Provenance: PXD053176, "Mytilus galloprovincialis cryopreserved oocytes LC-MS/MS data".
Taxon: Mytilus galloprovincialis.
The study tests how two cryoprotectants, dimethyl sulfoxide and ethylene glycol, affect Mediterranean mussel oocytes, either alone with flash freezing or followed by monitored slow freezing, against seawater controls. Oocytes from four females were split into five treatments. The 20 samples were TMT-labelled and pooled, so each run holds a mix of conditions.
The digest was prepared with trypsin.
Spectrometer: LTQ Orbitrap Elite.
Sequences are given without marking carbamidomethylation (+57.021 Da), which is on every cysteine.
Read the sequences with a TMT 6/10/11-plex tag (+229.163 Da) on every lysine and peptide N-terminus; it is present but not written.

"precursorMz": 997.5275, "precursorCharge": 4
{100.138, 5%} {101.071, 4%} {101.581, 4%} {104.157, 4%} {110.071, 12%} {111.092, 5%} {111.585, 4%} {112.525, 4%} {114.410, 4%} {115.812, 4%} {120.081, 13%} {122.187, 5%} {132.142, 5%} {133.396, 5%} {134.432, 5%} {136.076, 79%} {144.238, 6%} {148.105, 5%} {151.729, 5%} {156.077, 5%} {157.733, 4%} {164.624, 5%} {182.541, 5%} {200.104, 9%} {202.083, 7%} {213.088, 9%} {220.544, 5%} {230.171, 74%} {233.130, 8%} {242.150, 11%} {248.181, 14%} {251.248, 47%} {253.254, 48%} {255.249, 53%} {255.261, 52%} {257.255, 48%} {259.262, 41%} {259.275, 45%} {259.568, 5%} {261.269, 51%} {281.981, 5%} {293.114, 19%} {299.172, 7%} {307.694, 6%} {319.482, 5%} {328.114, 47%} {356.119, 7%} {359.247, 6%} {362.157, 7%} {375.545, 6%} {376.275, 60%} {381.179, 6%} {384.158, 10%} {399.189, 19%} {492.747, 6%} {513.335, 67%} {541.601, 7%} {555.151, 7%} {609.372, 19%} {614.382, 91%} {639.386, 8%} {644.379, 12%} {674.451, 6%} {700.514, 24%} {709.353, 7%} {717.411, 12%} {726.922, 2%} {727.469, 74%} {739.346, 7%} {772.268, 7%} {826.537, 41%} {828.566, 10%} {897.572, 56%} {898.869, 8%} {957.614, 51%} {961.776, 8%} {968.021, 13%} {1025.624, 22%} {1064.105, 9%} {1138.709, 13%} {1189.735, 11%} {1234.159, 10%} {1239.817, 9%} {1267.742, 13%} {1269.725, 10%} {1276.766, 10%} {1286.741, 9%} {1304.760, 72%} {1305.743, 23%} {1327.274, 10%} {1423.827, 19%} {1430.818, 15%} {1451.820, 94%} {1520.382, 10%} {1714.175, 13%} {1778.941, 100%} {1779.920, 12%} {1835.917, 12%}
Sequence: LKQEPYSFPDDVGSNNSGYYELQAVLTHK
How sure: 99%
Formula: C172[13C]12H279N40[15N]3O55
Precursor error: +3.5 ppm
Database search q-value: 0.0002
Observed mass: 3986.081 Da
Order taken from the database: L1-K2, P5-Y6, P9-D11, V12-G13, S14-Y19
Ion assignments:
m/z 101.071: imm(Q)
m/z 110.071: imm(H)
m/z 120.081: imm(F)
m/z 136.076: imm(Y)
m/z 200.104: internal QA
m/z 202.083: internal SN
m/z 213.088: internal PD
m/z 230.171: cleaved tag
m/z 242.150: internal LQ
m/z 293.114: internal YE
m/z 299.172: internal QAV
m/z 307.694: y3^2+
m/z 328.114: internal PDD
m/z 359.247: y1-NH3
m/z 376.275: y1
m/z 384.158: internal GYY
m/z 513.335: y2
m/z 609.372: b6^2+
m/z 614.382: y3
m/z 644.379: b7-NH3^2+
m/z 700.514: b2
m/z 717.411: b8-H2O^2+
m/z 727.469: y4
m/z 826.537: y5
m/z 828.566: b3
m/z 897.572: y6
m/z 957.614: b4
m/z 968.021: b13^2+
m/z 1025.624: y7
m/z 1138.709: y8
m/z 1267.742: y9
m/z 1276.766: a7
m/z 1286.741: b7-H2O
m/z 1304.760: b7
m/z 1423.827: a8
m/z 1430.818: y10
m/z 1451.820: b8
m/z 1778.941: b11